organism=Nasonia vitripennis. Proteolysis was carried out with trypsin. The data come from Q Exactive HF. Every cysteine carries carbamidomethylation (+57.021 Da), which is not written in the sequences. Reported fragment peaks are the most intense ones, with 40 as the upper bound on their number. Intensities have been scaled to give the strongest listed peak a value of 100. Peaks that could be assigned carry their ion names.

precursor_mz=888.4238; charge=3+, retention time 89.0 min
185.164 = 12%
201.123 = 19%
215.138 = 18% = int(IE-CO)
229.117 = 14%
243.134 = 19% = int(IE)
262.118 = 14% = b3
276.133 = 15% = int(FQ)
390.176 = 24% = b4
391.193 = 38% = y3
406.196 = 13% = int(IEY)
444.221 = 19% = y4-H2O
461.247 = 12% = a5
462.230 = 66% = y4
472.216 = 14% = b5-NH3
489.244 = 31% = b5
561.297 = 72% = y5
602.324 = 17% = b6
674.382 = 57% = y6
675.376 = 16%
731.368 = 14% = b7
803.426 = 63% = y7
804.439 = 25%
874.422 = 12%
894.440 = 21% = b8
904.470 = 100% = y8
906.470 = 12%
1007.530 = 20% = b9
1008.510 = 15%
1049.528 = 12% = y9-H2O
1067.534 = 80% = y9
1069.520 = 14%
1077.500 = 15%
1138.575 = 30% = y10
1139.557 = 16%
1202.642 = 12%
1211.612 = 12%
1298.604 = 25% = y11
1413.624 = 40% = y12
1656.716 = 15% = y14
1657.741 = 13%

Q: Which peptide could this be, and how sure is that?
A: GGFQVIEYLGWDCAYTEIVASER (99%)

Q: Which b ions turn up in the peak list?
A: b3, b4, b5, b6, b7, b8 and b9.

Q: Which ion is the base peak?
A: Ion y8 is the peak at m/z 904.470: the last 8 residues (TEIVASER), charge 1+.

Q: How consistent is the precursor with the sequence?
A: Calculated m/z: 888.4197; error: +4.6 ppm.